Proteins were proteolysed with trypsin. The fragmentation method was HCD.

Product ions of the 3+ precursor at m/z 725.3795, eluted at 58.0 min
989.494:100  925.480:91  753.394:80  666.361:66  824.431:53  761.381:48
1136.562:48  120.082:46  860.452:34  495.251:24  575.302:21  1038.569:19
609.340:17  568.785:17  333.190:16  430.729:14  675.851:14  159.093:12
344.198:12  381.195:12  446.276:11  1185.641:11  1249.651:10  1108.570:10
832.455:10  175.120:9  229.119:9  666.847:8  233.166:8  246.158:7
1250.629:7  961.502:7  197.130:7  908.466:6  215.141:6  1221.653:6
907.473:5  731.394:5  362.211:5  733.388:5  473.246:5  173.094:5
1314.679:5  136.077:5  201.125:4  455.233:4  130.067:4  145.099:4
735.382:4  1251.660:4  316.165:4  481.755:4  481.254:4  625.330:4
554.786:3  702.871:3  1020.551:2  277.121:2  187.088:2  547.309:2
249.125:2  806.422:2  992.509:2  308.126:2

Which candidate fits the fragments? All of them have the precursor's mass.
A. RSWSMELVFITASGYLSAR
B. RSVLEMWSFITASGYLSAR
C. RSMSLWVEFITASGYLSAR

C, which is RSMSLWVEFITASGYLSAR.

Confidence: 0.99
Explained peaks: y1+ = 175.120 | y2+ = 246.158 | y3+ = 333.190 | y4+ = 446.276 | y5+ = 609.340 | y6+ = 666.361 | y7+ = 753.394 | y8+ = 824.431 | y9+ = 925.480 | y10+ = 1038.569 | y11+ = 1185.641 | y12+ = 1314.679 | b5+ = 575.302 | b6+ = 761.381 | b6++ = 381.195 | b7+ = 860.452 | b7++ = 430.729 | b8+ = 989.494 | b8++ = 495.251 | b9+ = 1136.562 | b9++ = 568.785 | b10+ = 1249.651 | b10++ = 625.330 | b11++ = 675.851 | y3-NH3+ = 316.165 | y7-H2O+ = 735.382 | y8-H2O+ = 806.422 | y9-H2O+ = 907.473 | y10-H2O+ = 1020.551 | b11-H2O++ = 666.847 | a5+ = 547.309 | a6+ = 733.388 | a7+ = 832.455 | a8+ = 961.502 | a9+ = 1108.570 | a10+ = 1221.653 | internal-TA-CO = 145.099 | internal-TA = 173.094 | internal-IT-H2O = 197.130 | internal-SL = 201.125 | internal-IT = 215.141 | internal-VE = 229.119 | internal-EF-CO = 249.125 | internal-EF = 277.121 | internal-SGY = 308.126 | internal-FIT-H2O = 344.198 | internal-FIT = 362.211 | imm F = 120.082 | imm Y = 136.077 | imm W = 159.093